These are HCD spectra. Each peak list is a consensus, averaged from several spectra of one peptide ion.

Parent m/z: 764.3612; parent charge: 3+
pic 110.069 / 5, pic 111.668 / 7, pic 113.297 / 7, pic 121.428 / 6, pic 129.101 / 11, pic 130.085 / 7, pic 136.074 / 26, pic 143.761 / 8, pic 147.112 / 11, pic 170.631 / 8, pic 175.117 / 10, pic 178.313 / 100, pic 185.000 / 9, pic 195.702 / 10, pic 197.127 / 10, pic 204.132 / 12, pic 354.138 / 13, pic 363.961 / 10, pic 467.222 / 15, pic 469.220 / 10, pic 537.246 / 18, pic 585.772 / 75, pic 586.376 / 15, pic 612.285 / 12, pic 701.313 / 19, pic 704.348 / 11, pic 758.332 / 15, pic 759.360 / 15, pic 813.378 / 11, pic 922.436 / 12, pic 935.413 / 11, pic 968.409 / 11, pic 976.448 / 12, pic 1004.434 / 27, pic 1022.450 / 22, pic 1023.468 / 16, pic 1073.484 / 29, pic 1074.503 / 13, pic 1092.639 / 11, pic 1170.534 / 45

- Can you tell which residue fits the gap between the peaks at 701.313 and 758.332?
  A gap of 57.019 fits glycine (G), residue mass 57.021.

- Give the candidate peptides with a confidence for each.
  ESHIYAGYTVPPYYDSMIGK - 99%

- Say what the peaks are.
  110.07 imm(H), 129.10 y1-H2O, 130.09 y1-NH3, 136.07 imm(Y), 147.11 y1, 197.13 int VP, 204.13 y2, 354.14 b3, 467.22 b4, 537.25 y9++, 585.77 y10++, 612.29 b5-H2O, 701.31 b6, 758.33 b7, 813.38 y7, 976.45 y8, 1004.43 b9-H2O, 1022.45 b9, 1023.47 b9 isotope, 1073.48 y9, 1074.50 y9 isotope, 1170.53 y10

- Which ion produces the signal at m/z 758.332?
  mz=758.332; ion=b7; description=the first 7 residues (ESHIYAG), charge 1+

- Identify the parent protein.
  Biotin carboxylase (accC, P24182), residues 368 to 387.

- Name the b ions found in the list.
  b3, b4, b6, b7 and b9.